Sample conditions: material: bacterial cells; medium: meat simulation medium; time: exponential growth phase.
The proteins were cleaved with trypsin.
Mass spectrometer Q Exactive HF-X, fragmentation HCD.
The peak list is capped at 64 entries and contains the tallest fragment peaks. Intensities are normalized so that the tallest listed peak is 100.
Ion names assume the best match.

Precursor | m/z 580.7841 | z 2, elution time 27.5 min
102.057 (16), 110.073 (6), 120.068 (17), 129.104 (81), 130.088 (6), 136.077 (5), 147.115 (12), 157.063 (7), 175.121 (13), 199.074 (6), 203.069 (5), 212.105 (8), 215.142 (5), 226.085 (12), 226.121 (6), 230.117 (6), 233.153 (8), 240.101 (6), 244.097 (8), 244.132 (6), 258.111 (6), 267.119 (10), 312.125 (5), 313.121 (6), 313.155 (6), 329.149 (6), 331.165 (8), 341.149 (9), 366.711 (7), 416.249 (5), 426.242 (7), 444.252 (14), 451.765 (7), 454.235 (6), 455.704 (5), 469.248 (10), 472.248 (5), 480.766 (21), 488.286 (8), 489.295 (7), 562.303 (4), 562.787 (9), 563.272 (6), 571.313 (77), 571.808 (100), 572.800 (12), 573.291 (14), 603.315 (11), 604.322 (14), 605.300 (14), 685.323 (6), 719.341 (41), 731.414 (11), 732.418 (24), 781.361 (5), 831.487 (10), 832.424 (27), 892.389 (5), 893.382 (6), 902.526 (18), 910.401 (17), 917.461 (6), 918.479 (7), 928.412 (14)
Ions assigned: 102.057 a1 | 120.068 y1 | 215.142 y2-H2O | 226.085 b2-H2O | 233.153 y2 | 244.097 b2 | 313.121 b3-H2O | 455.704 b8-H2O++ | 573.291 y5 | 685.323 b6 | 781.361 b7-H2O | 910.401 b8-H2O | 917.461 y8 | 928.412 b8
Leading candidate: ENSEKPNELT
Reliability: firm
Calculated mass: 1159.5357 Da | Precursor error: +15.5 ppm | Cleavages seen: 5 of 9